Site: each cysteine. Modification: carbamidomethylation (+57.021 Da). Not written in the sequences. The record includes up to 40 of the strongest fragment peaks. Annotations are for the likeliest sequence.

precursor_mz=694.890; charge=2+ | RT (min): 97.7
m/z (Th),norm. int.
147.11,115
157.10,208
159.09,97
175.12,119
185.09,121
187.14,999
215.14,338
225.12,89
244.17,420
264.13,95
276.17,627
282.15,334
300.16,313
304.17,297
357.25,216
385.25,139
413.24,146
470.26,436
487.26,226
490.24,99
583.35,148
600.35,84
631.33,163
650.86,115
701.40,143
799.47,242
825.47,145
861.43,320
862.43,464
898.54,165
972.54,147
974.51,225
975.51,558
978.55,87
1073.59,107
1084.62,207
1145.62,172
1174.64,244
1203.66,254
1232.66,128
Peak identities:
y1 +K 147.11
y2 +P 244.17
y4 +PE 470.26
y5 +L 583.35
y7 +EI 825.47
y7++ 413.24
y8 +F 972.54
y9 +T 1073.59
y10 +T 1174.64
b2 +TI 215.14
b10 1145.62
a2 187.14
ID: TITTFEILPEPK [99%]
Matched intensity: 36%
Residues whose order the peaks leave open: T1-I2, E6-I7, P9-E10

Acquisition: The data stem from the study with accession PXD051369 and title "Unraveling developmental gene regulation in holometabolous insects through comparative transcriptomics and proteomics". Source organism: Bombyx mori. Experimental condition: material: whole animal; time: pupa, day 3 post-pupation; stage: pupa. Proteins were digested with trypsin. The instrument in this experiment was Orbitrap Exploris 480; ions were fragmented by HCD.